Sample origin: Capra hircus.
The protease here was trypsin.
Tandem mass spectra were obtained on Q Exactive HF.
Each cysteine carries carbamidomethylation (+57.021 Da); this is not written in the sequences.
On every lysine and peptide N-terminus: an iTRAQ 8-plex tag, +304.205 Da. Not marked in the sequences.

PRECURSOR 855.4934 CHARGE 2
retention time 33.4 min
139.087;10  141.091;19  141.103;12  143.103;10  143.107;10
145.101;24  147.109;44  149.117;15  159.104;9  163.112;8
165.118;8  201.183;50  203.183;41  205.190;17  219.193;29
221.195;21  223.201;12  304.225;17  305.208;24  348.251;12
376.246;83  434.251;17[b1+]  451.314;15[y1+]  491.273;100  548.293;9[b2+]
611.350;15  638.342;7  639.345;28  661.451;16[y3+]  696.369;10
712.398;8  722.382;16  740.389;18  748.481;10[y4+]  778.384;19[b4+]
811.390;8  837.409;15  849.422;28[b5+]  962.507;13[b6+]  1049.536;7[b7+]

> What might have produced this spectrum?
ENTEAISPLK (0.99)

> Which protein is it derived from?
Actin like 6A (ACTL6A, A0A452EY41), residues 38 to 47.

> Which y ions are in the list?
y1, y3 and y4.

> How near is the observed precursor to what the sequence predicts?
We calculate m/z 855.4983, so the error is -5.7 ppm.

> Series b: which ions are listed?
b1, b2, b4, b5, b6 and b7.